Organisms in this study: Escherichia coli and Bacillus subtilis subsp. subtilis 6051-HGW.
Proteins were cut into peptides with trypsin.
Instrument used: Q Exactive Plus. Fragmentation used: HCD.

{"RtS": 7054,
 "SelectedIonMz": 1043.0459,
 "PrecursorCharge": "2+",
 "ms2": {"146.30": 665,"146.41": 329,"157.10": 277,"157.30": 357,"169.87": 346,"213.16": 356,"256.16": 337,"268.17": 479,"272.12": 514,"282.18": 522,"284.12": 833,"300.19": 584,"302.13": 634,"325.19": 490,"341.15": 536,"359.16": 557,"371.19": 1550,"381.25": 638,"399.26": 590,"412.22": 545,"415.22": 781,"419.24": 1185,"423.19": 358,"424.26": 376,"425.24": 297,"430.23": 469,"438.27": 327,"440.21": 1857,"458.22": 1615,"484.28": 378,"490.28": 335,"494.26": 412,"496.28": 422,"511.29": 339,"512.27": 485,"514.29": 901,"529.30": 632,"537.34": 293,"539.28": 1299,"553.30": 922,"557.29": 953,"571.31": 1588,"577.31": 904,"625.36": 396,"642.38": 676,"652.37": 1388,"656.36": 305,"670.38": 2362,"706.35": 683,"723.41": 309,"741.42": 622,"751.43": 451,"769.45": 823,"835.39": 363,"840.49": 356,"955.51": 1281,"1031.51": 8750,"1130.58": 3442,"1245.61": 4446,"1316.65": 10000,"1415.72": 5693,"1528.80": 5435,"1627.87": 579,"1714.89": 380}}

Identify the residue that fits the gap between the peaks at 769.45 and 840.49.
Spacing 71.04 -> alanine (A), residue mass 71.04.

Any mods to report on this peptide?
No, none.

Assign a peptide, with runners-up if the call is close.
VGVDSVLVADVPVEESAPFR [secure, 99%]

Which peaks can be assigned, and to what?
* 1316.65 = y12
* 1031.51 = y9
* 1415.72 = y13
* 1528.80 = y14
* 1245.61 = y11
* 1130.58 = y10
* 670.38 = b7
* 440.21 = b5-H2O
* 458.22 = b5
* 371.19 = b4
* 652.37 = b7-H2O
* 539.28 = b6-H2O
* 955.51 = b10
* 419.24 = y3
* 557.29 = b6
* 577.31 = y5
* 284.12 = int(VDS-H2O)
* 769.45 = b8
* 415.22 = int(DSVL)
* 706.35 = y6
* 642.38 = a7
* 302.13 = int(VDS)
* 529.30 = a6
* 399.26 = int(SVLV)
* 300.19 = int(SVL)
* 1627.87 = y15
* 359.16 = int(GVDS)
* 282.18 = int(SVL-H2O)
* 272.12 = int(GVD)
* 430.23 = a5
* 751.43 = b8-H2O
* 1714.89 = y16
* 835.39 = y7
* 213.16 = int(VL)
* 840.49 = b9
* 256.16 = b3
* 490.28 = y4
* 425.24 = int(VPVE)
* 157.10 = b2

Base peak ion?
The m/z 1316.65 peak is y12, meaning the last 12 residues (ADVPVEESAPFR), charge 1+.

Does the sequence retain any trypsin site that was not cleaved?
Count: 0.

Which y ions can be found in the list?
y3, y4, y5, y6, y7, y9, y10, y11, y12, y13, y14, y15 and y16.